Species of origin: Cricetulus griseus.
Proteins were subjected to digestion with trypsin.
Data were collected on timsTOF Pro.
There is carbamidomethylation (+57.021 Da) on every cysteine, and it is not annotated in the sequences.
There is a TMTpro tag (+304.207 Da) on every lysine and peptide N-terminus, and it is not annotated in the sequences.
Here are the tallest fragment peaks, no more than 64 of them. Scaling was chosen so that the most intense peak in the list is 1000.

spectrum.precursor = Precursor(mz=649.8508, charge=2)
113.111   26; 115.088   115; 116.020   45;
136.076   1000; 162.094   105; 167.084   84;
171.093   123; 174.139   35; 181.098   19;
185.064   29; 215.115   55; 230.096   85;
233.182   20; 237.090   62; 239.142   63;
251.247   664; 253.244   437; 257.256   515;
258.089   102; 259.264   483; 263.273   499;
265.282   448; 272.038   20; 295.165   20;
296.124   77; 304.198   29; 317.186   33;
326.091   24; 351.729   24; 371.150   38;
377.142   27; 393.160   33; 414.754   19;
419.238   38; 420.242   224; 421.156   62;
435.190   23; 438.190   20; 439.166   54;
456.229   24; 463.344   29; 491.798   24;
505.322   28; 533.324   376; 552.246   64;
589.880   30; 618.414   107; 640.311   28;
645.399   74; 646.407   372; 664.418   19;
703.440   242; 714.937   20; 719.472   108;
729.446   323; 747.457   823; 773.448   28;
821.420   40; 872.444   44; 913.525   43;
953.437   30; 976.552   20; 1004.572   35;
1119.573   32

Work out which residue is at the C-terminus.
Leucine or isoleucine, written L/I.

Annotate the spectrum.
295.165: y2, 552.246: y4, 420.242: b1, 533.324: b2, 646.407: b3, 747.457: b4, 729.446: b4-H2O, 618.414: a3, 421.156: int(PCY), 136.076: immonium Y

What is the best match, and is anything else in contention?
DLLTPCYI (confidence 0.95)

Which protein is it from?
Beta-hexosaminidase (LOC100766960, A0A9J7FHE6), residues 285 to 292; the same sequence is also encoded elsewhere (other genes: 4).